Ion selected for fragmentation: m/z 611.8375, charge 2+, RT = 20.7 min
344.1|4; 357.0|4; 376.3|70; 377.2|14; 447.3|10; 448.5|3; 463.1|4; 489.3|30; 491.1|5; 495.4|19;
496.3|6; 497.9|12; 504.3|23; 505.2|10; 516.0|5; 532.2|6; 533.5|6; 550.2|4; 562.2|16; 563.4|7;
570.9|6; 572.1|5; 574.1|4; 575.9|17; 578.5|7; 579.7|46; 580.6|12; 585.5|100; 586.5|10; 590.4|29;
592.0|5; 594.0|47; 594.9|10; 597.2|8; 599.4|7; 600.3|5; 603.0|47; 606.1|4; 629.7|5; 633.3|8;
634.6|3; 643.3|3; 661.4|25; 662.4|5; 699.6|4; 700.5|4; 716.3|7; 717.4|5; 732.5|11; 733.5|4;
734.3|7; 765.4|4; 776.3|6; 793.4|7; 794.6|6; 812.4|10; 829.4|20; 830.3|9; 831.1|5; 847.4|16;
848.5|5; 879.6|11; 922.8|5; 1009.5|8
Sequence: TNQM(ox)AATIK(tmt) [0.99]
Chemical formula: C48[13C]4H92N13[15N]O17S; Calculated monoisotopic mass: 1221.6590 Da; Precursor error: +1.2 ppm; Bond coverage: 7 of 8; Observed mass: 1221.660 Da; Order not shown by the fragments: T1-N2
Annotated peaks:
344.1|4 (b3); 357.0|4 (?); 376.3|70 (y1); 377.2|14 (y1 isotope); 447.3|10 (?); 448.5|3 (?); 463.1|4 (?); 489.3|30 (y2); 491.1|5 (?); 495.4|19 (y7-H2O++);
496.3|6 (?); 497.9|12 (?); 504.3|23 (y7++); 505.2|10 (?); 516.0|5 (?); 532.2|6 (?); 533.5|6 (?); 550.2|4 (?); 562.2|16 (b5); 563.4|7 (b5 isotope);
570.9|6 (?); 572.1|5 (?); 574.1|4 (?); 575.9|17 (?); 578.5|7 (?); 579.7|46 (?); 580.6|12 (?); 585.5|100 (?); 586.5|10 (?); 590.4|29 (y3);
592.0|5 (?); 594.0|47 (?); 594.9|10 (?); 597.2|8 (?); 599.4|7 (?); 600.3|5 (?); 603.0|47 (precursor-H2O++); 606.1|4 (?); 629.7|5 (?); 633.3|8 (b6);
634.6|3 (?); 643.3|3 (?); 661.4|25 (y4); 662.4|5 (y4 isotope); 699.6|4 (?); 700.5|4 (?); 716.3|7 (b7-H2O); 717.4|5 (?); 732.5|11 (y5); 733.5|4 (y5 isotope);
734.3|7 (b7); 765.4|4 (?); 776.3|6 (?); 793.4|7 (?); 794.6|6 (?); 812.4|10 (?); 829.4|20 (b8-H2O); 830.3|9 (b8-H2O isotope); 831.1|5 (?); 847.4|16 (b8);
848.5|5 (b8 isotope); 879.6|11 (y6); 922.8|5 (?); 1009.5|8 (?)

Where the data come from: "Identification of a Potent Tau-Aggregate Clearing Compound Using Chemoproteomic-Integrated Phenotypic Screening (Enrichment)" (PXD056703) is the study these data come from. Organism of origin: Homo sapiens. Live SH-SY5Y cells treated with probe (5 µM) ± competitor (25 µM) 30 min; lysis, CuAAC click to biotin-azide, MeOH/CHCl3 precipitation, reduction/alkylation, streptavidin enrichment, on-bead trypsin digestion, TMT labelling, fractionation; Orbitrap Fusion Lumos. Proteins were cut into peptides with trypsin. The instrument in this experiment was Orbitrap Fusion Lumos; ions were fragmented by CID. Fragment masses are of low resolution, good to about 0.5 m/z.